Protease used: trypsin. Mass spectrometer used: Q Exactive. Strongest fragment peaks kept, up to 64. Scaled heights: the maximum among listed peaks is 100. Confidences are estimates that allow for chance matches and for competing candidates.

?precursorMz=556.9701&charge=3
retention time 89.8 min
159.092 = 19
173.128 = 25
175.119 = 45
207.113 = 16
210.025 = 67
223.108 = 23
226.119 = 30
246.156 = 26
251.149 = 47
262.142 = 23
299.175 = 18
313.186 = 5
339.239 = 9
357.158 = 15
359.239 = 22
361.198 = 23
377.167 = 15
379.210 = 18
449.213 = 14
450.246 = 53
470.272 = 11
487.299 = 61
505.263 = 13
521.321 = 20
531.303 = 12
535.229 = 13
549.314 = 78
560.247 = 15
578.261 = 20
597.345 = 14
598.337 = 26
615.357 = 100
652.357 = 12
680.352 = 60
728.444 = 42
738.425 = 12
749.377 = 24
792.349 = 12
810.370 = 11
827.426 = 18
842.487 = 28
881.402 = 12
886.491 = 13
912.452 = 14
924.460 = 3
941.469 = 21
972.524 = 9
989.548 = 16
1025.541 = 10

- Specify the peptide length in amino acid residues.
  Peptide length = 14 residues.

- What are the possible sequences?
  1. HLQAVMFNIQQLAR - very strong

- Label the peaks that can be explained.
  175.119 -> y1; 246.156 -> y2; 251.149 -> b2; 313.186 -> int(LQA); 359.239 -> y3; 361.198 -> b3-H2O; 379.210 -> b3; 450.246 -> b4; 470.272 -> y4-NH3; 487.299 -> y4; 521.321 -> a5; 531.303 -> b5-H2O; 549.314 -> b5; 598.337 -> y5-NH3; 615.357 -> y5; 652.357 -> a6; 680.352 -> b6; 728.444 -> y6; 827.426 -> b7; 842.487 -> y7; 941.469 -> b8; 972.524 -> y8-NH3; 989.548 -> y8

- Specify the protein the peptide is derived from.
  Uncharacterized protein LOC106565525 (LOC106565525, A0A1S3LCM0), residues 201 to 214; it is shared, with other genes numbering 1.